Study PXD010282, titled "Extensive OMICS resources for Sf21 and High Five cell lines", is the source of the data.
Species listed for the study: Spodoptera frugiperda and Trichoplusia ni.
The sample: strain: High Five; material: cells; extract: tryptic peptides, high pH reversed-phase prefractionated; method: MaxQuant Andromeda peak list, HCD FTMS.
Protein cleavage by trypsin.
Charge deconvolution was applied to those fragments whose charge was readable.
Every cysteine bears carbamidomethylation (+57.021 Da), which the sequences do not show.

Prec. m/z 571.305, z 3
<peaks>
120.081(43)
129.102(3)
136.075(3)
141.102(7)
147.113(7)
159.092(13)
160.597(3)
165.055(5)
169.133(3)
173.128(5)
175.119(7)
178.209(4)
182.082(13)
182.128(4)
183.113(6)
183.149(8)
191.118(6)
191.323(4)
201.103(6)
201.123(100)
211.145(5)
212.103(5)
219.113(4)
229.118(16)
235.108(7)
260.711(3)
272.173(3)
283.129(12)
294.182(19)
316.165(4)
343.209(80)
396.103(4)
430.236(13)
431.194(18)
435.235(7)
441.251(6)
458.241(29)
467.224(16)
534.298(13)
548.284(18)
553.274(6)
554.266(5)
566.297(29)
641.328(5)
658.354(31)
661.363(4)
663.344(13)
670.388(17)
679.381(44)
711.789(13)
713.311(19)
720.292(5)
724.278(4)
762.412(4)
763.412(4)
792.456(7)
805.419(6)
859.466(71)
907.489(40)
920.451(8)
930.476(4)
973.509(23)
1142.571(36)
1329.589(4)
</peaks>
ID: (+42.01)-SVHTVLLDFSIDPAR - very high, 99%
Modified residues: acetylation on the N-terminus
Monoisotopic mass: 1710.8941 Da
Matched intensity: 53%
Protein: Spermine synthase (LOC113502268, A0A7E5WHD9)
Residues: 2-16
Fragment matches: 175.119 (y1) | 343.209 (y3) | 458.241 (y4) | 658.354 (y6) | 805.419 (y7) | 920.451 (y8) | 229.118 (b2) | 467.224 (b4) | 566.297 (b5) | 679.381 (b6) | 792.456 (b7) | 907.489 (b8) | 641.328 (y6-NH3) | 548.284 (b5-H2O) | 661.363 (b6-H2O) | 201.123 (a2) | 235.108 (internal FS) | 120.081 (imm. F)